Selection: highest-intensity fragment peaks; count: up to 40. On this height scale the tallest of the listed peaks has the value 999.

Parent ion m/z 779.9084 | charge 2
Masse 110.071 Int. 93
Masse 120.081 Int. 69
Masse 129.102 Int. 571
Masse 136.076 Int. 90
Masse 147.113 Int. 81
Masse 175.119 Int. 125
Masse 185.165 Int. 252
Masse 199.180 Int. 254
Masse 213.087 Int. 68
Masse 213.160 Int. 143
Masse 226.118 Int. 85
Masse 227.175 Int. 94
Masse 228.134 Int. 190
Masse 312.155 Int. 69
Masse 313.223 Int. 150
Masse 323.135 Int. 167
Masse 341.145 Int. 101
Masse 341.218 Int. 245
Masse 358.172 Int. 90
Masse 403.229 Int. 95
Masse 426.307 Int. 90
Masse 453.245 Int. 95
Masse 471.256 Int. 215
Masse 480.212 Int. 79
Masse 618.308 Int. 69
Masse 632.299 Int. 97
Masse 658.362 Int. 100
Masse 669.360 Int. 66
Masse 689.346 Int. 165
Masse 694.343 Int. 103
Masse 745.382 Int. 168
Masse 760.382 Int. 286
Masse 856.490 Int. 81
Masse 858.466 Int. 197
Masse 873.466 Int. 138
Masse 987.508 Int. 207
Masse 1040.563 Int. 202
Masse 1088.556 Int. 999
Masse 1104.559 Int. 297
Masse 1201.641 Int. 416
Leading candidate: DNKITELLNDVER (near certain, 99%)
PTMs: none; Formula: C65H111N19O25; Calculated mass: 1557.7999 Da; Mass error: +1.5 ppm; Share of listed intensity explained: 43%; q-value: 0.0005; From protein: Uveal autoantigen with coiled-coil domains and ankyrin repeats (UACA, Q9BZF9); Position in protein: 1318-1330; Taxon: Homo sapiens; Order not shown by the fragments: D1-K3, N9-D10, V11-E12
Ions assigned:
  1088.556 y9+
  1201.641 y10+
  341.218 int LLN
  471.256 b4+
  987.508 y8+
  858.466 y7+
  745.382 y6+
  175.119 y1+
  341.145 b3-NH3+
  632.299 y5+
  403.229 y3+
  453.245 b4-H2O+
  358.172 b3+

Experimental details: The sample was sourced from Homo sapiens. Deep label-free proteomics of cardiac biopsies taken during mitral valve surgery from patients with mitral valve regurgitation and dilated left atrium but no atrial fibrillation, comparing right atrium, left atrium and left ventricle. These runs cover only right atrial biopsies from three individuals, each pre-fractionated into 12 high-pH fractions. Sample conditions: material: right atrium biopsy; clinical group: mitral valve regurgitation; fraction: 4. Peptides were produced with trypsin as the protease. Instrument: Q Exactive; fragmentation: HCD.